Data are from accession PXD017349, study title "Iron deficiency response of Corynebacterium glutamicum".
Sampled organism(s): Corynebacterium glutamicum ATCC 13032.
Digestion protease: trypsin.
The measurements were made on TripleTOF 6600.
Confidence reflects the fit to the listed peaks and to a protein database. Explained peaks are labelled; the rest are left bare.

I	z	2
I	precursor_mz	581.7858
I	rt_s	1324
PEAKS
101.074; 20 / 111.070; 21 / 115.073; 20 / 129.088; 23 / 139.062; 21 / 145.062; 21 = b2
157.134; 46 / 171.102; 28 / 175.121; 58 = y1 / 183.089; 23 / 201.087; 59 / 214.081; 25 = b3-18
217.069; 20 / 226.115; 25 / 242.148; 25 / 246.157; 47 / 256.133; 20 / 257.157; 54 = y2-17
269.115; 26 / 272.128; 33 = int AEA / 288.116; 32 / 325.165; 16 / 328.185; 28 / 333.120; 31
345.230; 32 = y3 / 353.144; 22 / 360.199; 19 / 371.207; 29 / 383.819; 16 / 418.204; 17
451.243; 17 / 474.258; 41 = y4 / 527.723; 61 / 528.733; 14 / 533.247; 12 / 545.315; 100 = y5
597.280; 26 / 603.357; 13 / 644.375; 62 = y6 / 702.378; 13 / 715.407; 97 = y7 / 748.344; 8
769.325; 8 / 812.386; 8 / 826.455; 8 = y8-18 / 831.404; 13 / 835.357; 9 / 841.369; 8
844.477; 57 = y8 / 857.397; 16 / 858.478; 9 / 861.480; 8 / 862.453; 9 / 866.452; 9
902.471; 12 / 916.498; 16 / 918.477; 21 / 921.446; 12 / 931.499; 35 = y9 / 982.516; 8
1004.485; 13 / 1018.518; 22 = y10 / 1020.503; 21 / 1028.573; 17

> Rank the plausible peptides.
GSSSEAVAEAVR
Match probability: 99%